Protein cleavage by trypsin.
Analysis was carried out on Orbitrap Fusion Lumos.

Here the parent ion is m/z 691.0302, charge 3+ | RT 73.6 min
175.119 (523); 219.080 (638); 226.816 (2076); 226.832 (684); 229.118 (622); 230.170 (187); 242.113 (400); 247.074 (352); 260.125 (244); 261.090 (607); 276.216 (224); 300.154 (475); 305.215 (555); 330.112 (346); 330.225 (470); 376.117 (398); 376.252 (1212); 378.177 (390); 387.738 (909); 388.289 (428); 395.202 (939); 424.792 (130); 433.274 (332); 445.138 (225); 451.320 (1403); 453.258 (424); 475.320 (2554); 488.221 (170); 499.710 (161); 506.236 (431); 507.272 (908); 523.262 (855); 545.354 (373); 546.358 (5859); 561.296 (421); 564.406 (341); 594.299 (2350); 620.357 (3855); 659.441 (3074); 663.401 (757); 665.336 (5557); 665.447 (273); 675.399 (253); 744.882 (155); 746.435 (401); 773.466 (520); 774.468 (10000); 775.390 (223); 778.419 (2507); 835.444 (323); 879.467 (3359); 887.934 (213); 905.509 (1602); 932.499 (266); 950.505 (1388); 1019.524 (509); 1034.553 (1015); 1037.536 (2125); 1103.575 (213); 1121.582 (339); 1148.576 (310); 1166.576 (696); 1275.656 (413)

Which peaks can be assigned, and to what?
- y1, 175.119
- y3, 395.202
- y4, 523.262
- y5, 594.299
- y6, 665.336
- y7, 778.419
- y8, 879.467
- y9, 950.505
- y10, 1037.536
- y11, 1166.576
- b1, 376.252
- b2, 475.320
- b3, 546.358
- b4, 659.441
- b5, 774.468
- b6, 905.509
- b7, 1034.553
- b8, 1121.582
- y3-NH3, 378.177
- y4-NH3, 506.236
- y9-H2O, 932.499
- y10-H2O, 1019.524
- y11-H2O, 1148.576
- b8-H2O, 1103.575
- b10-H2O, 1275.656
- int. DM-CO, 219.080
- int. ID, 229.118
- int. SAT-H2O, 242.113
- int. DM, 247.074
- int. SAT, 260.125
- int. ME, 261.090
- int. AID, 300.154
- int. DME, 376.117
- tag ion, 305.215

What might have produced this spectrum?
(tmtpro)-AVAIDMESATIAAQGYR
Posterior probability: 99%

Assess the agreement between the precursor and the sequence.
Theoretical m/z = 691.0320, thus error = -2.5 ppm.